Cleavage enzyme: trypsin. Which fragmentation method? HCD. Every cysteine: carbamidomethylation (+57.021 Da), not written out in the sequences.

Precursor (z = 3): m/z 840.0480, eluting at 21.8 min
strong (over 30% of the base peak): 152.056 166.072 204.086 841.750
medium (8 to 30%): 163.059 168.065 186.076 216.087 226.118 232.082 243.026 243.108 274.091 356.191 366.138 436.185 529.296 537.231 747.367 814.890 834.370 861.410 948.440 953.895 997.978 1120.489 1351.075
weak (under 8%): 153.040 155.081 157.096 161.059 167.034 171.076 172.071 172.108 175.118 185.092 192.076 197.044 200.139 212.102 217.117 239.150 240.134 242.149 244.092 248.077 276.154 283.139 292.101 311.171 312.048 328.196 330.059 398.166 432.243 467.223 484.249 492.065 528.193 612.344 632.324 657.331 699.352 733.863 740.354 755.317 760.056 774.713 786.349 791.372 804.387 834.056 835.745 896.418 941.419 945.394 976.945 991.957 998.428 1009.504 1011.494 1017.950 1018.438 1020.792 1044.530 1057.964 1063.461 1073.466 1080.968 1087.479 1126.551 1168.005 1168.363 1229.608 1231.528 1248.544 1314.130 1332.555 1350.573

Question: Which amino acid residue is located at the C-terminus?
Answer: Lysine (K).

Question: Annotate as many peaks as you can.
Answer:
276.15: y2
436.19: y3
537.23: y4
747.37: y6
804.39: y7
861.41: y8
948.44: y9
1063.46: y10
1120.49: y11
1248.54: y12
755.32: y14++
953.90: y18++
1017.95: y19++
243.11: b3
356.19: b4
484.25: b5
612.34: b6
1009.50: b10
1231.53: y12-NH3
1073.47: y20-NH3++
467.22: b5-NH3
328.20: a4
834.37: precursor-NH3+++
212.10: internal GGP
283.14: internal PGQ
398.17: internal PGQD

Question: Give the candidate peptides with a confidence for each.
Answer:
* AGNLQKPGQDTCQGDSGGPLTCEK [99%]